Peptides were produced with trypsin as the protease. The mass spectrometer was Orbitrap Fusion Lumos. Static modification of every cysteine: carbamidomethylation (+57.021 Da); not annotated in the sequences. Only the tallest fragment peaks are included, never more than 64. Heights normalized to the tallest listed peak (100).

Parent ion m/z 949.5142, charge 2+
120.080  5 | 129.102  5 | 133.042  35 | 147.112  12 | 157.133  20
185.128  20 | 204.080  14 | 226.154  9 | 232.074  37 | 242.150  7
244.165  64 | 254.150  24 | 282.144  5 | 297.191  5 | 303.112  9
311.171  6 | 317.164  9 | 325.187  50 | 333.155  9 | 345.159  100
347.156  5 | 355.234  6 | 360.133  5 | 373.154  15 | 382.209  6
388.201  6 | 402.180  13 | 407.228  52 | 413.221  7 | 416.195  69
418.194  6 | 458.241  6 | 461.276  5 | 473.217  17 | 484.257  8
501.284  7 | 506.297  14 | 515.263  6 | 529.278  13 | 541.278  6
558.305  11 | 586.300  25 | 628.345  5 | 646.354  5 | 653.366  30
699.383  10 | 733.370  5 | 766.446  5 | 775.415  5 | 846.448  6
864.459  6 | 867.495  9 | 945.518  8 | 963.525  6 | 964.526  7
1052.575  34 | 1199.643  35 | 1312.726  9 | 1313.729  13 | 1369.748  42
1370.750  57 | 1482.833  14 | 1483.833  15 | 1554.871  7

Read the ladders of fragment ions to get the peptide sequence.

Precursor neutral mass is 1897.014 Da (m/z 949.5142, charge state 2+).

Start at 19.018 (water plus a proton) and follow the y series from the C-terminus:
y1 147.112: +128.094 = K
y2 244.165: +97.053 = P
y3 407.228: +163.063 = Y
y4 506.297: +99.069 = V
y5 653.366: +147.069 = F
y6 766.446: +113.080 = L/I
y7 867.495: +101.049 = T
y9 1052.575: +185.080 = a mass that would fit A + N, or G + Q
y10 1199.643: +147.068 = F
y11 1312.726: +113.083 = L/I
y12 1369.748: +57.022 = G
y13 1482.833: +113.085 = L/I
MH+ minus the last y ion: 415.19 = residues left unassigned

The b-ion series, read from the N-terminus, with a start of 1.007 (one proton):
b2 185.128: +184.121 = a mass that would fit A + L/I
b3 345.159: +160.031 = C(+57.02)
b4 416.195: +71.036 = A
b5 529.278: +113.083 = L/I
b6 586.300: +57.022 = G
b7 699.383: +113.083 = L/I
b8 846.448: +147.065 = F

Together the steps give <gap 184.121>CALGLF<gap 185.080>TLFVYPK, with each open stretch written as its mass. Any L could be I.

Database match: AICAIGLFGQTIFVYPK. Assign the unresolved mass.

Gap 184.121 -> AI (184.121)
Gap 185.080 -> GQ (185.080)
Peptide mass: 1897.017 Da (calculated).

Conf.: 0.99
Assigned peaks: Imm-F = 120.080, y1-H2O = 129.102, Imm-C(cam) = 133.042, y1 = 147.112, a2 = 157.133, b2 = 185.128, int CA-CO = 204.080, y2-H2O = 226.154, int CA = 232.074, int AIG = 242.150, y2 = 244.165, a3 = 317.164, int FGQ = 333.155, b3 = 345.159, int AIGL = 355.234, a4 = 388.201, int CAIG = 402.180, y3 = 407.228, b4 = 416.195, int ICAI = 458.241, int TIFV = 461.276, a5 = 501.284, y4 = 506.297, b5 = 529.278, a6 = 558.305, b6 = 586.300, y5 = 653.366, b7 = 699.383, y6 = 766.446, b8 = 846.448, y7 = 867.495, y9 = 1052.575, y10 = 1199.643, y11 = 1312.726, y11 isotope = 1313.729, y12 = 1369.748, y12 isotope = 1370.750, y13 = 1482.833, y13 isotope = 1483.833